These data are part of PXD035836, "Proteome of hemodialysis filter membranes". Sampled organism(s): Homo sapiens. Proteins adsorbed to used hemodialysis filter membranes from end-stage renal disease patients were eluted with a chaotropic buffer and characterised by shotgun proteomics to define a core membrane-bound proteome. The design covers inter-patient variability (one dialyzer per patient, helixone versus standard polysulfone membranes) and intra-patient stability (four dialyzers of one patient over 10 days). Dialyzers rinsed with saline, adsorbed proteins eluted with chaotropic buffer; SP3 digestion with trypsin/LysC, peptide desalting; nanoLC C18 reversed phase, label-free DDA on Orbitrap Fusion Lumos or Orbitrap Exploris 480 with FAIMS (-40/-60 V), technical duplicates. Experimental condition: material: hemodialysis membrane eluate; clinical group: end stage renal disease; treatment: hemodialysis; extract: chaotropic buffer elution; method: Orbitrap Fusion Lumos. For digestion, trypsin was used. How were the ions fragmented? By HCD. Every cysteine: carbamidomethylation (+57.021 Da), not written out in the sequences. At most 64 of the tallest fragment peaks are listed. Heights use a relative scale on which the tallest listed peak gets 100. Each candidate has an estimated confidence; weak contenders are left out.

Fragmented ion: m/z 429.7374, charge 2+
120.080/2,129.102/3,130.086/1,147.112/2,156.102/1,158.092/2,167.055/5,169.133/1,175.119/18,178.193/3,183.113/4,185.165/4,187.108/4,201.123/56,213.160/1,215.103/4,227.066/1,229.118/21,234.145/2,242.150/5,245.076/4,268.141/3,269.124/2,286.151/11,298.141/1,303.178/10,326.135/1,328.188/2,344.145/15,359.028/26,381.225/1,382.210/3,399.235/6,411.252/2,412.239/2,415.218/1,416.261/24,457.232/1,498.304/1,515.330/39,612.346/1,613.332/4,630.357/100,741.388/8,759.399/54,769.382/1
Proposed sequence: VEDVLQR, probability 99%
PTMs: none
Error: -0.5 ppm
Peak annotations:
y5	630.357
a2	201.123
y6	759.399
y4	515.330
y3	416.261
b2	229.118
y1	175.119
b3	344.145
y2-NH3	286.151
y2	303.178
y6-H2O	741.388
y3-NH3	399.235
LQ internal	242.150
y5-NH3	613.332
VL-CO internal	185.165
DV internal	215.103
DV-CO internal	187.108
ED internal	245.076
DVL internal	328.188
y1-NH3	158.092
b3-H2O	326.135
EDVL internal	457.232
ED-H2O internal	227.066
y5-H2O	612.346
y4-NH3	498.304
VL internal	213.160